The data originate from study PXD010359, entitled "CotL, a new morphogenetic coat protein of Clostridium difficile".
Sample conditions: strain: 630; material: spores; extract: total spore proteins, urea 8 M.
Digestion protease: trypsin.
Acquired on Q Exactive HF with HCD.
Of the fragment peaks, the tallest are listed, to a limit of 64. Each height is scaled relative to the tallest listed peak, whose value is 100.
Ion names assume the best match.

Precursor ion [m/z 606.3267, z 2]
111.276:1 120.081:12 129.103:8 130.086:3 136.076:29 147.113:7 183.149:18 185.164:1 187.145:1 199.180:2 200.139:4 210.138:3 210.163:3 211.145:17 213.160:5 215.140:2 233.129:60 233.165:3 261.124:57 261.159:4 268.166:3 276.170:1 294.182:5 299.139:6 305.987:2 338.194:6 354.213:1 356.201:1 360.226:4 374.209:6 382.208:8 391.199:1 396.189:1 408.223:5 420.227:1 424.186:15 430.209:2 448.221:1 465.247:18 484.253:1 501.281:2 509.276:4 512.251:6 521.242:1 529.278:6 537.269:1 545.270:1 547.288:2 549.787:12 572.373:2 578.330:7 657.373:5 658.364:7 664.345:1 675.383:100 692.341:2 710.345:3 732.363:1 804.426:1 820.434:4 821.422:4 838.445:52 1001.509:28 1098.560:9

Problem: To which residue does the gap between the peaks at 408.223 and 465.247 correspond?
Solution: The gap is 57.024, which matches glycine (G), residue mass 57.021.

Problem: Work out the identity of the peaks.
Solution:
| m/z | ion |
|---|---|
| 675.383 | y6 |
| 233.129 | internal PY-CO |
| 261.124 | internal PY |
| 838.445 | y7 |
| 136.076 | imm Y |
| 1001.509 | y8 |
| 183.149 | a2 |
| 465.247 | y4 |
| 211.145 | b2 |
| 424.186 | internal PYY |
| 120.081 | imm F |
| 549.787 | y9^2 |
| 1098.560 | y9 |
| 382.208 | internal PLGN |
| 129.103 | y1-H2O |
| 578.330 | y5 |
| 147.113 | y1 |
| 658.364 | y6-NH3 |
| 338.194 | y6^2 |
| 529.278 | internal PLGNF |
| 374.209 | b3 |
| 408.223 | y3 |
| 294.182 | y2 |
| 821.422 | y7-NH3 |
| 509.276 | a4 |
| 268.166 | internal PLG |
| 130.086 | y1-NH3 |
| 276.170 | y2-H2O |
| 521.242 | internal PYYP |
| 356.201 | b3-H2O |
| 448.221 | y4-NH3 |
| 804.426 | b7 |
| 537.269 | b4 |
| 391.199 | y3-NH3 |

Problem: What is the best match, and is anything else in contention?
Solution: IPYYPLGNFK (99%)

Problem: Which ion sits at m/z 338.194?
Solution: You are looking at y6^2 at m/z 338.194, which corresponds to the last 6 residues (PLGNFK), charge 2+.

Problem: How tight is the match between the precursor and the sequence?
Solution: By calculation the m/z is 606.3266, which means an error of +0.2 ppm.

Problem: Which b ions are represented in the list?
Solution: b2, b3, b4 and b7.